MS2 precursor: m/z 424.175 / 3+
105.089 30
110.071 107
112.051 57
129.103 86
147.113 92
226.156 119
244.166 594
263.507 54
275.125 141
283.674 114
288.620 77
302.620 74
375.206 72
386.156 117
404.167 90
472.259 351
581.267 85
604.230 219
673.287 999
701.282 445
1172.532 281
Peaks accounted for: y1 +K 147.113; y2 +P 244.166; y3 +M 375.206; y4 +P 472.259; b2 +HH 275.125; b3 +E 404.167; y1-H2O 129.103; y2-H2O 226.156; b3-H2O 386.156; b5-H3PO4 604.230; b5-H3PO4++ 302.620; b6-H3PO4 701.282; imm. H 110.071
Matches:
1. HHEMS[+79.9663]PPMPK | 99%
Elemental formula: C51H80N15O17PS2
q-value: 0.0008
Precursor neutral mass: 1269.503 Da

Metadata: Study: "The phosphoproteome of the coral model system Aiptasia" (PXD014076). Origin (species): Exaiptasia diaphana. Sample details: material: whole anemones; extract: TiO2 phosphopeptide enrichment after high pH fractionation. Digestion protease: trypsin. Where isotope peaks gave a fragment's charge, it was converted to its singly charged m/z.